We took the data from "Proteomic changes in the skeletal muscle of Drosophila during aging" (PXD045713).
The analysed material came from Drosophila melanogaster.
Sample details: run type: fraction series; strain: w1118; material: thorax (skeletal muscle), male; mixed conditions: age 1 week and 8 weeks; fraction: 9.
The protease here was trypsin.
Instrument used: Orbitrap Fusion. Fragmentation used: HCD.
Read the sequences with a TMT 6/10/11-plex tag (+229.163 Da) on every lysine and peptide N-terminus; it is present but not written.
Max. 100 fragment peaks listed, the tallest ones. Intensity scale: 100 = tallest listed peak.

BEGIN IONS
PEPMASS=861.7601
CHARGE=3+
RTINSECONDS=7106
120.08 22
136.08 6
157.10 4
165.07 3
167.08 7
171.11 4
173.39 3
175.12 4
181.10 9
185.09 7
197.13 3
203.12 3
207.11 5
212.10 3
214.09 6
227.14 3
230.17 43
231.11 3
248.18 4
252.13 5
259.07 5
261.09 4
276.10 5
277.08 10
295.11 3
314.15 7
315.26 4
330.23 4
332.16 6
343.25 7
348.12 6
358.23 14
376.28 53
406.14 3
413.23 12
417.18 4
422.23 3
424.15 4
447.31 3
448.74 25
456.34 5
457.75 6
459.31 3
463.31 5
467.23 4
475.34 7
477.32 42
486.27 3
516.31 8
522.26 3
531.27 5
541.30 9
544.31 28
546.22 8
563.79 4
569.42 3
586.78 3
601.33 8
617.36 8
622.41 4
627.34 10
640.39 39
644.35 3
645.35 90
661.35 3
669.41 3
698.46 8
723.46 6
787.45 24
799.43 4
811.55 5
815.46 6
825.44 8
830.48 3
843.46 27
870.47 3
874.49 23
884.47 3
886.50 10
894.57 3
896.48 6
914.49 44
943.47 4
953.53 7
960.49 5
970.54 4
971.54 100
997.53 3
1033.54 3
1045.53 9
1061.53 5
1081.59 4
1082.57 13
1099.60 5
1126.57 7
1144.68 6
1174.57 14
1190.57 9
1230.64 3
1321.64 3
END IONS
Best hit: GAWTPTAM[+15.9949]EFM[+15.9949]QPSFYTK, confident
Mods: oxidation on M8 and oxidation on M11; Molecular formula: C113[13C]8H177N23[15N]2O33S2; Theoretical neutral mass: 2582.2591 Da; Mass error: -0.2 ppm; Intensity explained: 74%; Bonds covered: 14 of 17; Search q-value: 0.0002; Observed mass: 2582.258 Da
Explained peaks: 971.54 y6; 645.35 b4; 376.28 y1; 914.49 b7; 230.17 whole tag; 477.32 y2; 640.39 y3; 544.31 b3; 843.46 b6; 787.45 y4; 874.49 y5; 120.08 immonium F; 358.23 b2; 1082.57 y7-17; 886.50 a7; 277.08 int. M[+15.9949]E; 627.34 b4-18; 541.30 y7-18(2+); 1190.57 b9; 516.31 a3; 617.36 a4; 825.44 b6-18; 546.22 int. PTAM[+15.9949]E; 167.08 int. PS-18; 185.09 int. PS; 1126.57 b9-64; 953.53 y6-18; 314.15 int. PSF-18; 896.48 b7-18; 136.08 immonium Y; 348.12 int. AM[+15.9949]E; 332.16 int. PSF; 815.46 a6; 276.10 int. M[+15.9949]Q; 259.07 int. M[+15.9949]E-18; 1061.53 b8; 1099.60 y7; 157.10 int. PS-28; 424.15 int. M[+15.9949]EF; 417.18 int. PTAM[+15.9949]; 1081.59 y7-18; 330.23 a2; 1033.54 a8; 486.27 y6(2+); 295.11 int. FM[+15.9949]; 406.14 int. M[+15.9949]EF-18; 997.53 b8-64; 459.31 y2-18